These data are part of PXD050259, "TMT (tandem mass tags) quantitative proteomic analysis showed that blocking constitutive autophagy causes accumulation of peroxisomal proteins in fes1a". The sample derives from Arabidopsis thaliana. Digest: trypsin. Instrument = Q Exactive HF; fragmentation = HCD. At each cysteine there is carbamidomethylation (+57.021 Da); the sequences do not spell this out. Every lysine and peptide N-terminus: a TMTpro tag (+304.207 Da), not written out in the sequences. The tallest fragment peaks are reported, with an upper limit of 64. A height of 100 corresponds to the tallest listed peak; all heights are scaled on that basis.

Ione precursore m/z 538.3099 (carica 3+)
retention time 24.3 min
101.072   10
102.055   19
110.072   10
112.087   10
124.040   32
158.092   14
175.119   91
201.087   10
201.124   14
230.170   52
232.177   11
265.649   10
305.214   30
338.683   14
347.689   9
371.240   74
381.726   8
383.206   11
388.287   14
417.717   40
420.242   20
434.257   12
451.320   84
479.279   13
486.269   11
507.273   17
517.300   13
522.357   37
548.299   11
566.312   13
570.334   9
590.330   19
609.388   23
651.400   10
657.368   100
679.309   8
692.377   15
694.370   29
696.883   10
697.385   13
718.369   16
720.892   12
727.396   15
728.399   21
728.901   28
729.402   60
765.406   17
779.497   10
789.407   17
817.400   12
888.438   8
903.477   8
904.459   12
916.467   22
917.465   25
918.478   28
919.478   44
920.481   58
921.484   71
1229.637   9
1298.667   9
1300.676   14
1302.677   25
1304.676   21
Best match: EREDAVSAK
P(correct): 99%
Other possibilities: none found
Mods: only the fixed ones
Monoisotopic mass: 1611.9077 Da
Mass error: +0.1 ppm
Intensity explained: 20%
Observed mass: 1611.908 Da
Order not shown by the fragments: R2-D4, A5-V6
Peak annotations: {"imm(E)": 102.055, "imm(R-NH3)": 112.087, "tag ion": 305.214, "b4(2+)": 417.717, "b1": 434.257, "y1": 451.320, "y2": 522.357, "y8(2+)": 590.330, "y3": 609.388, "y5": 779.497, "b4-NH3": 817.400, "b5-NH3": 888.438}
Apparently also in the isolation window: DSPNALR, 2+, precursor 538.81. Ions: y1 175.119, b2 507.273, y5 570.334, y6 657.368, b4 718.369, b5 789.407